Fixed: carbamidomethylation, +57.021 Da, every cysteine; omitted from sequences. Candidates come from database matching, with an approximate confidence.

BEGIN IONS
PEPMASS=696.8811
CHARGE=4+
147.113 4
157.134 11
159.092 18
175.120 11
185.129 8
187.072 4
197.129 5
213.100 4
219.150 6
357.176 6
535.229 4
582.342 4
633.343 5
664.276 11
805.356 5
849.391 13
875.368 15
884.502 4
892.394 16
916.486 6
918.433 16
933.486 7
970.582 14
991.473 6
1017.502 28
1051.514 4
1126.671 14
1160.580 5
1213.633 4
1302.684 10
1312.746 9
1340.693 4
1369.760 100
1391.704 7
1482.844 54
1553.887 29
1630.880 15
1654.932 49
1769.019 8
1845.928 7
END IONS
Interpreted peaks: {"1369.760": "y13", "1482.844": "y14", "1654.932": "y16", "1553.887": "y15", "1017.502": "b9", "918.433": "b8", "970.582": "y9", "1126.671": "y10", "157.134": "internal AL-CO", "175.120": "y1", "1302.684": "b12", "1312.746": "y12", "185.129": "internal AL", "357.176": "internal LGAD", "805.356": "b7", "187.072": "internal AD", "884.502": "y17^2", "1213.633": "b11-H2O"}
Match: TTSSQHYLVITALGADRPGIVNTITR, probability 90%
Calculated mass: 2783.4930 Da; Mass error: +0.8 ppm; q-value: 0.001; Measured neutral mass: 2783.495 Da; Order taken from the database: T1-Y7, A15-D16, P18-T25

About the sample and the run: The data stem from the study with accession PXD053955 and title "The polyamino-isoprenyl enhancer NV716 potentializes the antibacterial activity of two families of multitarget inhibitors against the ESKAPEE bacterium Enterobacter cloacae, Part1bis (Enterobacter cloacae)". The origin of the sample is Enterobacter cloacae. The sample: strain: ATCC 23355; material: cell lysate; extract: streptavidin enrichment of click-labelled proteins. Peptides were produced with trypsin as the protease. The measurements were made on Q Exactive Plus. Processing: isotope clusters collapsed and converted to charge 1; other peaks left as measured.